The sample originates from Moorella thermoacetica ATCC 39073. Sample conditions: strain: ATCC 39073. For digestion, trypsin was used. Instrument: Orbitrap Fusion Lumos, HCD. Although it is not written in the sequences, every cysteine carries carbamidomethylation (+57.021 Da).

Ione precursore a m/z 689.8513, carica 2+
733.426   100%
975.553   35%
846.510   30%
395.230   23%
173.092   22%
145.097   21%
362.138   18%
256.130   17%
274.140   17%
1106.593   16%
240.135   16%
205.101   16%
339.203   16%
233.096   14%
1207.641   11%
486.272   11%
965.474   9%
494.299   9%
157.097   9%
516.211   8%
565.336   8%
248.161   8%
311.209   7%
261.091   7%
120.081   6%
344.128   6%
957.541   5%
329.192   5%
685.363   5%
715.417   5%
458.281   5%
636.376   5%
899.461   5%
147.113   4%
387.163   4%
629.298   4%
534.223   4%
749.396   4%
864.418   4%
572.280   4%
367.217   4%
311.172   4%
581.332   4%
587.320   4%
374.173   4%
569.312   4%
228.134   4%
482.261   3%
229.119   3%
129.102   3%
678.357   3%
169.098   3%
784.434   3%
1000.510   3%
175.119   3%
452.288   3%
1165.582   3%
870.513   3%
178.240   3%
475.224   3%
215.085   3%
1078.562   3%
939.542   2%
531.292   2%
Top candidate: AAASLTDAFGEIGR
ID confidence: 90%
Modifications: none
Calculated monoisotopic mass: 1377.6888 Da
Precursor mass error: -0.6 ppm
Intensity explained: 6%
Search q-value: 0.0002
Neutral mass: 1377.688 Da
Order not shown by the fragments: G10-G13
Identified fragments: 120.081 immonium F; 175.119 y1; 531.292 y5; 678.357 y6; 749.396 y7; 864.418 y8; 965.474 y9; 1078.562 y10; 1165.582 y11